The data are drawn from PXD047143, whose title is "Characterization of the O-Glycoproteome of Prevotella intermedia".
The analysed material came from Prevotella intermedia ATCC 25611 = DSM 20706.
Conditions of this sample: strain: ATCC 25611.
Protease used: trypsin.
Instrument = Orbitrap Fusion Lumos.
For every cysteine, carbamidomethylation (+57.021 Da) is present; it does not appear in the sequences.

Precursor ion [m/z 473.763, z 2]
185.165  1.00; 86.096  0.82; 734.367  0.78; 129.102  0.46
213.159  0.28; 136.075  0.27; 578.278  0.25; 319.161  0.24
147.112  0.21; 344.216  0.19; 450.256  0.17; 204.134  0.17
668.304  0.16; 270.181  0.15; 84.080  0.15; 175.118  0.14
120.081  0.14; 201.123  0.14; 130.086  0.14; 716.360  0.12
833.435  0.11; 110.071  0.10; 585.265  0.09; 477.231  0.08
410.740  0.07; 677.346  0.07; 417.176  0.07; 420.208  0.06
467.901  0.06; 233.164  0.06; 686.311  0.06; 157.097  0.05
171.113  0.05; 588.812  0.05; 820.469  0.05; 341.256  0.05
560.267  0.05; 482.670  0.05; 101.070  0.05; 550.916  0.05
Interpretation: LVGVTGTN[Deamidated]GK, probability 99%
Modified residues: deamidation on N8 | Theoretical neutral mass: 945.5131 Da | Matched intensity: 73% | Measured neutral mass: 945.511 Da | Stretches of unproven order: none
Peak identities: imm K-NH3 = 84.080, imm L/I = 86.096, y1-H2O = 129.102, y1-NH3 = 130.086, y1 = 147.112, internal VG = 157.097, a2 = 185.165, internal VT = 201.123, y2 = 204.134, b2 = 213.159, b3 = 270.181, y3 = 319.161, y4 = 420.208, y5 = 477.231, y6-H2O = 560.267, y6 = 578.278, y7 = 677.346, y8-H2O = 716.360, y8 = 734.367, y9 = 833.435